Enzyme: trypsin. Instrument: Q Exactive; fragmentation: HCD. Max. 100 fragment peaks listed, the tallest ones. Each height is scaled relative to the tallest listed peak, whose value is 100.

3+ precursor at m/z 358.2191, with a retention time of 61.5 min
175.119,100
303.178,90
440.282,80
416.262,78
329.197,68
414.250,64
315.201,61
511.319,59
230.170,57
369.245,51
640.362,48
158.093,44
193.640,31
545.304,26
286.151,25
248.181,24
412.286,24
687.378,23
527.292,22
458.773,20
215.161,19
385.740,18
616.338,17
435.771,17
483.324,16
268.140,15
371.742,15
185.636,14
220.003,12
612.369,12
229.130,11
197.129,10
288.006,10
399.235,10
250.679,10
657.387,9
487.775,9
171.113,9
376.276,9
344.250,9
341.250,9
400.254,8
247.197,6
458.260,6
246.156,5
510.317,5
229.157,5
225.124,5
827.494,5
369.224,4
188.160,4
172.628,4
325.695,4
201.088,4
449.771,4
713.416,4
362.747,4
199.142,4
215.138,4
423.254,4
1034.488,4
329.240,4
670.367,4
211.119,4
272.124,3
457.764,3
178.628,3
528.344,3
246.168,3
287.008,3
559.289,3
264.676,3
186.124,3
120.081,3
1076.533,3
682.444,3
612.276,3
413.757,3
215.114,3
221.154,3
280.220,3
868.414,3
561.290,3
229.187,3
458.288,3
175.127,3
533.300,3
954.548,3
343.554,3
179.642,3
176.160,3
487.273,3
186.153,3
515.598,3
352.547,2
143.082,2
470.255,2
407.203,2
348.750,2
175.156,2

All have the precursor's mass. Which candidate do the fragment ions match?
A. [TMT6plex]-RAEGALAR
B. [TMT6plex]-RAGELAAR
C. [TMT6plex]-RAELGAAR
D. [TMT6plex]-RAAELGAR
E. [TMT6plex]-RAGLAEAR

Option: D; peptide: [TMT6plex]-RAAELGAR. A count of matched b and y ions gives 9 for A, 9 for B, 9 for C, 17 for D and 9 for E.

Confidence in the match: 99%
Marked peaks:
internal-AA 143.082
y1-NH3 158.093
internal-LG 171.113
y1 175.119
b1²⁺ 193.640
internal-AE 201.088
y2-NH3 229.130
b2²⁺ 229.157
cleaved tag 230.170
y2 246.156
b3²⁺ 264.676
internal-AAE 272.124
y3-NH3 286.151
y3 303.178
b4²⁺ 329.197
p-NH3³⁺ 352.547
b5²⁺ 385.740
y4-NH3 399.235
b6²⁺ 414.250
y4 416.262
b2-NH3 440.282
b7²⁺ 449.771
b3-NH3 511.319
y5-H2O 527.292
b3 528.344
y5 545.304
y6 616.338
b4-NH3 640.362
b4 657.387
y7 687.378
b6 827.494